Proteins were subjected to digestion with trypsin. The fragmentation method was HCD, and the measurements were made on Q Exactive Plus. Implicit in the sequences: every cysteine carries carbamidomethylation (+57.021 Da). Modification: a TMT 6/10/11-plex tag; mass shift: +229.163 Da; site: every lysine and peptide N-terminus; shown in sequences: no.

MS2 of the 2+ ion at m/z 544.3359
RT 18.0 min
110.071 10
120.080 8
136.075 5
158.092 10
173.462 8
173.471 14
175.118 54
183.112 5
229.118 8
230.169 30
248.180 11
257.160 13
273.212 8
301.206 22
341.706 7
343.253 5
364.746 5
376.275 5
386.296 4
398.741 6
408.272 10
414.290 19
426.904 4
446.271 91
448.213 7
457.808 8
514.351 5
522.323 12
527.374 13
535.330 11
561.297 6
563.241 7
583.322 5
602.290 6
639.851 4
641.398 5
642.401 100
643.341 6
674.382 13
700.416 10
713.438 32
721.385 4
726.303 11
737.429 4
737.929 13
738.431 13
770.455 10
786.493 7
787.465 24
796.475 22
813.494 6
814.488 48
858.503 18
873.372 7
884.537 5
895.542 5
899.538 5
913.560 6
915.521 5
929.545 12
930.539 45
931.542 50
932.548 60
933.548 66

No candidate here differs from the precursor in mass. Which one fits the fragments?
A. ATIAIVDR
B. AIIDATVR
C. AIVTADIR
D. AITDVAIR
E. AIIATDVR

B
For the b and y ions, the match counts are 4 for A, 12 for B, 6 for C, 6 for D and 9 for E.

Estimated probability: 99%
Peaks accounted for:
b4	642.401
y4	446.271
y1	175.118
b6	814.488
b5	713.438
intact tag	230.169
y7	787.465
b1	301.206
b6-H2O	796.475
b2	414.290
b3	527.374
y6	674.382
y2-NH3	257.160
parent-H2O++	535.330
y1-NH3	158.092
internal-ID	229.118
a1	273.212
a6	786.493
b7	913.560
y5	561.297
b7-H2O	895.542
a2	386.296